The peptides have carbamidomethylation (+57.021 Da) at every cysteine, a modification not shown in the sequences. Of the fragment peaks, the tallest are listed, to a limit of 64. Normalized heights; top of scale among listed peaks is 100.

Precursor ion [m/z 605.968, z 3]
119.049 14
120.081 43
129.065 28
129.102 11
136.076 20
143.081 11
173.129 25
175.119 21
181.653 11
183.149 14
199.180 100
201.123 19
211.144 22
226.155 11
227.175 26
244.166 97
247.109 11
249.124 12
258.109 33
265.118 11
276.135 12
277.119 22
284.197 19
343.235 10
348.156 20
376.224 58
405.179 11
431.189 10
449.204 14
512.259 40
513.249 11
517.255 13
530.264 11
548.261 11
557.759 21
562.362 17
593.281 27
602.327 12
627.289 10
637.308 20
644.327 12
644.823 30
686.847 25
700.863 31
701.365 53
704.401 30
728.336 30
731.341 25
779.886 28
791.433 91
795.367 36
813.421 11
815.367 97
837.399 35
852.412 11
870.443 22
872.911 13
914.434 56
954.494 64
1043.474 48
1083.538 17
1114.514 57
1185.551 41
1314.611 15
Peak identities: 199.180 a2, 815.367 y7, 1114.514 y10, 914.434 y8, 1043.474 y9, 120.081 imm(F), 1185.551 y11, 512.259 y4, 795.367 y15++, 728.336 y6, 593.281 y11++, 227.175 b2, 731.341 y13++, 277.119 internal FE, 557.759 y10++, 175.119 y1, 348.156 internal AFE, 284.197 b3, 1314.611 y12, 449.204 y8-NH3++, 249.124 internal FE-CO, 276.135 internal GAF, 405.179 internal GAFE, 143.081 internal AA, 627.289 y5
Call: ILGAFEAAEVSTDHAER - 99%
Modified residues: none
Elemental formula: C78H122N22O28
Monoisotopic mass: 1814.8799 Da
Cleavages seen: 13 of 16
Further peaks fit a co-eluting peptide: GAEYSVDFVPK (2+, m/z 606.30): 129.065 b2, 244.166 y2, 258.109 b3, 343.235 y3, 704.401 y6, 791.433 y7, 954.494 y8, 1083.538 y9

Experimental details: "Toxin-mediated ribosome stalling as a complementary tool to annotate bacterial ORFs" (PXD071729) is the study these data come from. The analysed material came from Mycobacterium tuberculosis H37Rv. Cleavage enzyme: trypsin. Data acquired on Orbitrap Eclipse.